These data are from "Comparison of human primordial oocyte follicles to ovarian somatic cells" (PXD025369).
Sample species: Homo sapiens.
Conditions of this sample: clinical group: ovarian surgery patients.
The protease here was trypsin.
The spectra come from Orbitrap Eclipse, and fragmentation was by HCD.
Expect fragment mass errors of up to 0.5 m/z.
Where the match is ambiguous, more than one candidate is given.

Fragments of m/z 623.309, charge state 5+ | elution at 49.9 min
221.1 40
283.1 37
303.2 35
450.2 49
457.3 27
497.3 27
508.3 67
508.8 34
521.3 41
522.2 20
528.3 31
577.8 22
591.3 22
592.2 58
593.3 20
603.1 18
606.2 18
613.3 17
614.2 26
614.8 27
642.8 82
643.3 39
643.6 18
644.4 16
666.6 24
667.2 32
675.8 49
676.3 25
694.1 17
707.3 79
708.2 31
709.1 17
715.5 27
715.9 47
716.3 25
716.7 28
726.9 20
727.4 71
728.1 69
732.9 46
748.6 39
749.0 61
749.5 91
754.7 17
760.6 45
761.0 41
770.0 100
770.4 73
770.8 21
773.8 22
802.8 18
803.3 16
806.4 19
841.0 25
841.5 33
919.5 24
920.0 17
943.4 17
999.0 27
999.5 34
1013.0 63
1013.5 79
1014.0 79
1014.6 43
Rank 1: TSAGTRQPQFISRDWHGVPGQVDAAM(ox)AGR (prob. 0.99)
Elemental formula: C132H206N44O42S; Calculated monoisotopic mass: 3111.5057 Da; Cleavages seen: 10 of 28; Protein: Vitronectin (VTN, P04004); Taxon: Homo sapiens; Order taken from the database: T1-S12, W15-V18, P19-Q21, A27-R29
Annotated peaks: 303.2 [y3], 450.2 [y4], 521.3 [y5], 592.2 [y6], 593.3 [y6 M+1], 642.8 [y18^3 or b17^3], 675.8 [b18^3], 707.3 [y7], 708.2 [y7 M+1], 715.9 [b13^2], 770.0 [b21^3], 773.8 [b14^2], 806.4 [y8], 920.0 [y17^2], 1013.5 [b18^2]